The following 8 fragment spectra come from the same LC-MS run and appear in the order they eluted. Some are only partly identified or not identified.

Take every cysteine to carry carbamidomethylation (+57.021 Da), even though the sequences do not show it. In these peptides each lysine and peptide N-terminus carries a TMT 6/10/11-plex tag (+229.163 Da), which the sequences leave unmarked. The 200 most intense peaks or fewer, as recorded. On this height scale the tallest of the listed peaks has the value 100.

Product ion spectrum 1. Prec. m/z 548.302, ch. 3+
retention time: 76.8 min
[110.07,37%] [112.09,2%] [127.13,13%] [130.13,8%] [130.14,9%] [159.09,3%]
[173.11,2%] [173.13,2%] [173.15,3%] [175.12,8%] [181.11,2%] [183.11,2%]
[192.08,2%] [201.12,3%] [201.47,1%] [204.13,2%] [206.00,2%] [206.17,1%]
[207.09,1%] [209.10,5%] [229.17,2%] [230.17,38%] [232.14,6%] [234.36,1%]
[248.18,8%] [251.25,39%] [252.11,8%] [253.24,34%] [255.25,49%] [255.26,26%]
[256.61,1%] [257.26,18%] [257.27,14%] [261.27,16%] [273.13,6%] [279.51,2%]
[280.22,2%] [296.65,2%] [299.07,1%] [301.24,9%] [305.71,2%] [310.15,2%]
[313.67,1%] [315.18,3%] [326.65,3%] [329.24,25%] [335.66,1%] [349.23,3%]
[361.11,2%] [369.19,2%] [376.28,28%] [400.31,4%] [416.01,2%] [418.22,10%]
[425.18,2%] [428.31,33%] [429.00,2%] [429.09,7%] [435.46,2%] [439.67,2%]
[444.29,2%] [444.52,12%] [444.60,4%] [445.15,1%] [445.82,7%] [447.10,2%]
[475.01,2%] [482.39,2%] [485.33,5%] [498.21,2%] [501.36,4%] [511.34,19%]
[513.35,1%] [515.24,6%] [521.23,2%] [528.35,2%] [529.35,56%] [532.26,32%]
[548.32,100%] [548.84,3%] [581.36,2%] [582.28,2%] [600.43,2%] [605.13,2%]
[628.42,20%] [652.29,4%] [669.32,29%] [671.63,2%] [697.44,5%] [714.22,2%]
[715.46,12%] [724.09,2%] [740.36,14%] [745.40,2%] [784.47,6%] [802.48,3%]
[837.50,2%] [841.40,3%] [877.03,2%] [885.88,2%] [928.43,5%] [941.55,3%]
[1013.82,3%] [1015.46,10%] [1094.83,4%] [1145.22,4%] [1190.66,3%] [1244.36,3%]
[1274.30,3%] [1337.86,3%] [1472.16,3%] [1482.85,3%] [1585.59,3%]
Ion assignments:
y1	175.12
y2	232.14
y3	418.22
y4	532.26
y5	669.32
y6	740.36
y7	841.40
y8	928.43
y9	1015.46
b1	329.24
b2	428.31
b3	529.35
b4	628.42
b5	715.46
b6	802.48
y4-NH3	515.24
y5-NH3	652.29
y5-NH3++	326.65
b3-H2O	511.34
b5-H2O	697.44
b6-H2O	784.47
a1	301.24
a2	400.31
a3	501.36
a4	600.43
int. VT-CO	173.13
int. AH-CO	181.11
int. VT-H2O	183.11
int. VT	201.12
int. AH	209.10
int. HN	252.11
int. TAH	310.15
imm. H	110.07
imm. R-NH3	112.09
imm. W	159.09
tag ion	230.17
reporter	127.13
reporter	130.13
reporter	130.14
Sequence: VVTVSSTAHNWGR
ID confidence: near certain, 99%
Chemical formula: C69[13C]4H116N21[15N]O21; Calculated monoisotopic mass: 1641.8790 Da; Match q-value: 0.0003; Organism: Cyprinodon variegatus; Precursor neutral mass: 1641.884 Da

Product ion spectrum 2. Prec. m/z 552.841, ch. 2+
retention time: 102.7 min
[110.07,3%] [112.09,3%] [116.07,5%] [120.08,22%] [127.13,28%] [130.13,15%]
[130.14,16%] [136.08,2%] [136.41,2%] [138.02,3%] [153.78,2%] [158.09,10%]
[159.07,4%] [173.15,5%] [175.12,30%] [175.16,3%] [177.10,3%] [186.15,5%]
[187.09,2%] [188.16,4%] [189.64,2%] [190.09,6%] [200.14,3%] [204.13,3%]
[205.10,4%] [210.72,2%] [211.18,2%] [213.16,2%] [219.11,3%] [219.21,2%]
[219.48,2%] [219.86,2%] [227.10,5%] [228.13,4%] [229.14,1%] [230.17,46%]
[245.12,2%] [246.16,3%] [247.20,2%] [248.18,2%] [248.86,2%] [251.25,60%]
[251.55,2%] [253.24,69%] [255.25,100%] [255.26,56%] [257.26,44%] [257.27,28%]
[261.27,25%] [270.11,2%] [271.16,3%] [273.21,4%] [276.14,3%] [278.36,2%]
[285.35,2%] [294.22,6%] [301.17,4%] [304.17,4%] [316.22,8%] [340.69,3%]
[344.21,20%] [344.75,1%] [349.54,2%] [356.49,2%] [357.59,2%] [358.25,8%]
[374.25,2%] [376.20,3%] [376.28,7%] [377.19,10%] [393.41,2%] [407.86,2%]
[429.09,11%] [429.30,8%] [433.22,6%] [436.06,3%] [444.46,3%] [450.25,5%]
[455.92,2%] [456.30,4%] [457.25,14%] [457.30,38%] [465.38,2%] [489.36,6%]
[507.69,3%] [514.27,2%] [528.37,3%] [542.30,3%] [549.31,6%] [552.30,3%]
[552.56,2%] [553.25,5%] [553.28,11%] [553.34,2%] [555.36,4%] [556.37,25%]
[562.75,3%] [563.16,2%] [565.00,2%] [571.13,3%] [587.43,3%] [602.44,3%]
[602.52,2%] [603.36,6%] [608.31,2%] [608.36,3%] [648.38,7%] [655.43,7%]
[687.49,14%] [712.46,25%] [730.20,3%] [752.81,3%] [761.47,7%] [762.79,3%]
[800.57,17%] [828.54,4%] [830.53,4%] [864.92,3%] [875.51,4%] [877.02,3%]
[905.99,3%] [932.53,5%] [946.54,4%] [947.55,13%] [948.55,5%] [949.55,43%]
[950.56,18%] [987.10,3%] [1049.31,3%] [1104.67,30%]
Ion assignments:
y1	175.12
y2	246.16
y4	450.25
y5	549.31
y6	648.38
y7	761.47
b1	344.21
b2	457.30
b3	556.37
b4	655.43
b5	712.46
y1-NH3	158.09
y3-NH3	376.20
y4-NH3	433.22
a1	316.22
a2	429.30
a3	528.37
p	1104.67
int. GFA	276.14
int. VGF	304.17
imm. R-NH3	112.09
imm. F	120.08
tag ion	230.17
reporter	127.13
reporter	130.13
reporter	130.14
Sequence: NIVVGFAR
ID confidence: near certain, 99%
Chemical formula: C48[13C]4H86N13[15N]O12; Calculated monoisotopic mass: 1103.6654 Da; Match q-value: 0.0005; Organism: Cyprinodon variegatus; Precursor neutral mass: 1103.667 Da

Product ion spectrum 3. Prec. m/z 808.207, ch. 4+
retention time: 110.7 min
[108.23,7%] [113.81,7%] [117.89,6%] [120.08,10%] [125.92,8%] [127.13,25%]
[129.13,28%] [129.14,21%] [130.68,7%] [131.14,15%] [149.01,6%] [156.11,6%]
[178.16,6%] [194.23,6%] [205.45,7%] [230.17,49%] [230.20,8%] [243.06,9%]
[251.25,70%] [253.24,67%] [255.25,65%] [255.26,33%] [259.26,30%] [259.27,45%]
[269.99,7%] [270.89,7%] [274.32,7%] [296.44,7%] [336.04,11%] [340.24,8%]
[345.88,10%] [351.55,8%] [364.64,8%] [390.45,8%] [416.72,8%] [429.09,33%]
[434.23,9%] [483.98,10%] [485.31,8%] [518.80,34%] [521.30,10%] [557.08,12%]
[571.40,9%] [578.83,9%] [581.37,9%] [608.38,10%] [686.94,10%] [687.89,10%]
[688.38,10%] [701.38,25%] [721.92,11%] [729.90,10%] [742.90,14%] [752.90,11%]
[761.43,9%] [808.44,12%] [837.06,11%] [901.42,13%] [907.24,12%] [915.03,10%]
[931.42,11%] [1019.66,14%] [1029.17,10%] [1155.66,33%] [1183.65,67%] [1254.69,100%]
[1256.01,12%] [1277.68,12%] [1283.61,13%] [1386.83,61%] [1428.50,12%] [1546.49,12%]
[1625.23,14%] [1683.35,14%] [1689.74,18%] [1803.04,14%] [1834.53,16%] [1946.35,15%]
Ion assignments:
y9	1386.83
y13++	915.03
b5++	518.80
b6	1183.65
b7	1254.69
b8++	701.38
b9-H2O++	742.90
a6	1155.66
imm. F	120.08
tag ion	230.17
reporter	127.13
reporter	129.13
reporter	129.14
reporter	131.14
Sequence: KTCTSFAFTQVNPEDKGALAK
ID confidence: very likely, 90%
Chemical formula: C133[13C]16H241N31[15N]4O41S; Calculated monoisotopic mass: 3228.7988 Da; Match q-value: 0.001; Organism: Cyprinodon variegatus; Precursor neutral mass: 3228.799 Da

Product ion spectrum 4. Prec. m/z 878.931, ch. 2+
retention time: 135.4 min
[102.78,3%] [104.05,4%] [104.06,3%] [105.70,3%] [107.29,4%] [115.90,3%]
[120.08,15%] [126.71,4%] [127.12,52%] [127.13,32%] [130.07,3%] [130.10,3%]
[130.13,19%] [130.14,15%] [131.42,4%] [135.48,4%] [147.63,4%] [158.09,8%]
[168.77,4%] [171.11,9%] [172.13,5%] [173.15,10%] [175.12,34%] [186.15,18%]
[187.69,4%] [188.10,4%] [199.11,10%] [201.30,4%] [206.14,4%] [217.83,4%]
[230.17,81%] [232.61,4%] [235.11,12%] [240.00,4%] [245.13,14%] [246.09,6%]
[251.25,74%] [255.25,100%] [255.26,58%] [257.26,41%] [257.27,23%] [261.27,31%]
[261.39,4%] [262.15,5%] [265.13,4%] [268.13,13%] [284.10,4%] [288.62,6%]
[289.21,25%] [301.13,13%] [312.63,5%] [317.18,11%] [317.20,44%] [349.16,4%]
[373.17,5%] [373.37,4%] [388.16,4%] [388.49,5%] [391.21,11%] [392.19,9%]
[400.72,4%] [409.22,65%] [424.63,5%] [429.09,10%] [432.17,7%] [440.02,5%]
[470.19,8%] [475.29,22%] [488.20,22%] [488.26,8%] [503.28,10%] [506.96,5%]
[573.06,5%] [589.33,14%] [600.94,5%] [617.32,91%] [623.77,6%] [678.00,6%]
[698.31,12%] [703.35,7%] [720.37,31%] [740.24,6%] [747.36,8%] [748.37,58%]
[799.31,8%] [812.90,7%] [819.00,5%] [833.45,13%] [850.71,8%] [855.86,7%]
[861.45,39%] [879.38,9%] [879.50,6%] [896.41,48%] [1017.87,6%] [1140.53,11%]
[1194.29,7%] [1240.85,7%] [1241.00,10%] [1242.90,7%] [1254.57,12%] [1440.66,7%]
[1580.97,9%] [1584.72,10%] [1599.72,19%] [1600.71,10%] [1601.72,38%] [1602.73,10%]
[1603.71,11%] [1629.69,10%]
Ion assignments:
y1	175.12
y2	262.15
y3	409.22
y6	698.31
y8	896.41
y10	1140.53
y11	1254.57
y12	1440.66
b1	317.20
b2	503.28
b3	617.32
b4	748.37
b5	861.45
y1-NH3	158.09
y2-NH3	245.13
y3-H2O	391.21
y3-NH3	392.19
a1	289.21
a2	475.29
a3	589.33
a4	720.37
a5	833.45
int. PTSS	373.17
int. WNM	432.17
int. PTSSD	488.20
imm. M	104.05
imm. F	120.08
tag ion	230.17
reporter	127.12
reporter	127.13
reporter	130.13
reporter	130.14
Sequence: SWNMLPTSSDFSR
ID confidence: near certain, 99%
Chemical formula: C74[13C]4H118N19[15N]O24S; Calculated monoisotopic mass: 1755.8453 Da; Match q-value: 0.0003; Organism: Cyprinodon variegatus; Precursor neutral mass: 1755.847 Da

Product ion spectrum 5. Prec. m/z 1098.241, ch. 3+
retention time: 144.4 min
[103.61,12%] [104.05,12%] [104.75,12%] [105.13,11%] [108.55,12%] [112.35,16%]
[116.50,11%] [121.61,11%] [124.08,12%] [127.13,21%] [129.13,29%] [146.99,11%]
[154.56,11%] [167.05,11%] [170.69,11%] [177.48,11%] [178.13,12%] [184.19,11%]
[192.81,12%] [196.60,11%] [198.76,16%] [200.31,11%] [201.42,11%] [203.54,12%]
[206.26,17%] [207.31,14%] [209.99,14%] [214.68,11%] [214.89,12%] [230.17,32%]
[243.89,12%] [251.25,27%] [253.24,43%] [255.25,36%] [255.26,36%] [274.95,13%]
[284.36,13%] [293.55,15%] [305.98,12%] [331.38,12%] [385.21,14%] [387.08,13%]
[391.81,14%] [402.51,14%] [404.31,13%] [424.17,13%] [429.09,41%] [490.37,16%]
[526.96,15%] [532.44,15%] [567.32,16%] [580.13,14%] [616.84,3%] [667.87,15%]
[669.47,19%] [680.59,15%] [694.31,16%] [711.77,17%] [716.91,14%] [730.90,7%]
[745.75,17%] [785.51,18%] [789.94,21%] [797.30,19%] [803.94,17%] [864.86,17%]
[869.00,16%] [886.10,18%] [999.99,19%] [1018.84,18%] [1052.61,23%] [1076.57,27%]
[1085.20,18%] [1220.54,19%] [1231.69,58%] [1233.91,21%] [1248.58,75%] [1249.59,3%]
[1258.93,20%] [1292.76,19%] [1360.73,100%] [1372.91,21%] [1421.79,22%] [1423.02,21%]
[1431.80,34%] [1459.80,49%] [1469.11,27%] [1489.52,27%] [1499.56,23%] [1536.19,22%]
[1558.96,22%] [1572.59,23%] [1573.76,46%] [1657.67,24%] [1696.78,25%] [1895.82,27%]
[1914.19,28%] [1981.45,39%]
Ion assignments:
y15	1573.76
b7	1231.69
b8	1360.73
b9	1459.80
b10++	803.94
a9	1431.80
tag ion	230.17
reporter	127.13
reporter	129.13
Sequence: MGLNNKDEVFLPLDSPSGNITGTVCR
ID confidence: toss-up, 60%
Precursor neutral mass: 3291.701 Da

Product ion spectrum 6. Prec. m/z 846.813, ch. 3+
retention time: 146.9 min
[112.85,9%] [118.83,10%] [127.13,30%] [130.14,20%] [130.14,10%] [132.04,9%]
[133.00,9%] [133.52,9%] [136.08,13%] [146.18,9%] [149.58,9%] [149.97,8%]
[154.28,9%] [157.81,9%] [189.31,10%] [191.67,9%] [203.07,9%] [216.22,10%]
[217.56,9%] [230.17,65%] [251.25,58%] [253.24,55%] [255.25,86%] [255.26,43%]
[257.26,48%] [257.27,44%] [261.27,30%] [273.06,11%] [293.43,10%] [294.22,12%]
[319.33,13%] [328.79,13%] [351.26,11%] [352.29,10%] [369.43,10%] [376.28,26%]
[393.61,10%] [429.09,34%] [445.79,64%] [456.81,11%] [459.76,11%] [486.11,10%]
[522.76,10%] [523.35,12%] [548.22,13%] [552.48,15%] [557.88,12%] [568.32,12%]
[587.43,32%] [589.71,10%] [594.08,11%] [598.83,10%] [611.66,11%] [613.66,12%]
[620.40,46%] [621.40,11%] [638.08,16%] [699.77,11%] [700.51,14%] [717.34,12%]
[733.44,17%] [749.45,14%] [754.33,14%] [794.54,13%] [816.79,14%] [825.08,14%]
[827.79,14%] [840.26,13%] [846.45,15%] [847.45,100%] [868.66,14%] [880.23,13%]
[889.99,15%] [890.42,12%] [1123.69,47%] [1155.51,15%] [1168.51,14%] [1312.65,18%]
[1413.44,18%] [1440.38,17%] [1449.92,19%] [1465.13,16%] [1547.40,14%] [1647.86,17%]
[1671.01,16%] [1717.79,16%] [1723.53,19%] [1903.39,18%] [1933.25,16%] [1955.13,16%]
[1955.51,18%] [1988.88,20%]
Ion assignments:
y1	376.28
y2	523.35
y3	620.40
b1	587.43
b1++	294.22
b2	700.51
b6	1123.69
imm. Y	136.08
tag ion	230.17
reporter	127.13
reporter	130.14
reporter	130.14
y3 isotope	621.40
Sequence: KIPNPDYFEDLQPFK
ID confidence: very likely, 90%
Chemical formula: C112[13C]12H187N22[15N]3O31; Calculated monoisotopic mass: 2537.4138 Da; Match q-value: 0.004; Precursor neutral mass: 2537.417 Da

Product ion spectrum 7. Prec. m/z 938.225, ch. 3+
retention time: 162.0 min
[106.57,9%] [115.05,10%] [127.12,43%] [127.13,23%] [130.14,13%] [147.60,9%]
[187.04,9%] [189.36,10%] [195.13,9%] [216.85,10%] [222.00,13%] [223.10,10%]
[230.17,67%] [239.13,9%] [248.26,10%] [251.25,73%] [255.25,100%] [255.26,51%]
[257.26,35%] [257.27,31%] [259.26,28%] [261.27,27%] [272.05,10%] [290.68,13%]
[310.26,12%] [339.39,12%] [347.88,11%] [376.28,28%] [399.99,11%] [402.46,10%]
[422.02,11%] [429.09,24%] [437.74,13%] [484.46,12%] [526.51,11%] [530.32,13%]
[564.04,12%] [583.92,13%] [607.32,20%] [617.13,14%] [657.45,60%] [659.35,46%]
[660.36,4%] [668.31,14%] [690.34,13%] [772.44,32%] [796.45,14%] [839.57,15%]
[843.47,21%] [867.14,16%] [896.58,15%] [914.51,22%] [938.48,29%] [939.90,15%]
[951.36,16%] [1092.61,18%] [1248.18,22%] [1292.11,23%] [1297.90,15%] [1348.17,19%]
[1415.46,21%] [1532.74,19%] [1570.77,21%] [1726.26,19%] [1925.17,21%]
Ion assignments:
y1	376.28
y4	657.45
b5	659.35
b6	772.44
b7	843.47
b8	914.51
tag ion	230.17
reporter	127.12
reporter	127.13
reporter	130.14
b5 isotope	660.36
Sequence: ASGVDIAAGNQLVEMIKPLAK
ID confidence: very likely, 90%
Chemical formula: C117[13C]12H221N28[15N]3O35S; Calculated monoisotopic mass: 2811.6501 Da; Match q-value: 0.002; Organism: Cyprinodon variegatus; Precursor neutral mass: 2811.653 Da

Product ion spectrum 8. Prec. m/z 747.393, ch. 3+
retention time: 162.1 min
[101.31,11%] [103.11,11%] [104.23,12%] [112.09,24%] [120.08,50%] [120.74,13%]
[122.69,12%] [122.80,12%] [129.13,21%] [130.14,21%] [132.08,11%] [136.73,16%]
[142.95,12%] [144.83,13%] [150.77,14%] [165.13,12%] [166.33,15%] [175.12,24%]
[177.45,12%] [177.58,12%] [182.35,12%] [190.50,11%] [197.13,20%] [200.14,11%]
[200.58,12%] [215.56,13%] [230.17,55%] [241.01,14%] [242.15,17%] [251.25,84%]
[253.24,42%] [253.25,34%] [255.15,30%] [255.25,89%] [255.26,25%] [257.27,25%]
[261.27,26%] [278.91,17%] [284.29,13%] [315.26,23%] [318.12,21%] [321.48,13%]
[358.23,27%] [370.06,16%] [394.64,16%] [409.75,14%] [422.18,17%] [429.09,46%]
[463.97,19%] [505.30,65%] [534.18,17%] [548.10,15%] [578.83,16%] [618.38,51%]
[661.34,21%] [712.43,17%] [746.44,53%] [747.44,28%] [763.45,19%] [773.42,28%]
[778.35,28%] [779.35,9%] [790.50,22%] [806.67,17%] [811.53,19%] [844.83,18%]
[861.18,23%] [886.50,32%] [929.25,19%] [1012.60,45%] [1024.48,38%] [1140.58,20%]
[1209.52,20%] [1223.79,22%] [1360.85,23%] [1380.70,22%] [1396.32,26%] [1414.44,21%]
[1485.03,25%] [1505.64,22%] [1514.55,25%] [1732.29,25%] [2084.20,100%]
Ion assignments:
y1	175.12
y3	422.18
y6	778.35
y8	1024.48
b1	358.23
b2	505.30
b3	618.38
y2-NH3	318.12
b6-H2O	886.50
imm. R-NH3	112.09
imm. F	120.08
tag ion	230.17
reporter	129.13
reporter	130.14
y6 isotope	779.35
Sequence: QFLQASALQFVQIDSCR
ID confidence: very likely, 90%
Chemical formula: C96[13C]4H159N26[15N]O29S; Calculated monoisotopic mass: 2239.1622 Da; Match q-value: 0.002; Precursor neutral mass: 2239.157 Da

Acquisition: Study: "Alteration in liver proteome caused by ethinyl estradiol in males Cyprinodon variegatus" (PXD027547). The origin of the sample is Cyprinodon variegatus. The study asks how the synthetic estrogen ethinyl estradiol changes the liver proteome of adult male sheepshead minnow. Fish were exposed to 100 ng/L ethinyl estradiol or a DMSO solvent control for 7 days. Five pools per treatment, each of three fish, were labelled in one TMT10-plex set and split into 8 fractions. The sample: run type: fraction series; material: liver; sex: male; TMT mix: 5 ethinyl estradiol 100 ng/L pools and 5 solvent control (DMSO) pools; time: 7 days exposure. Digestion of the proteins employed trypsin. MS/MS acquired on LTQ Orbitrap Elite.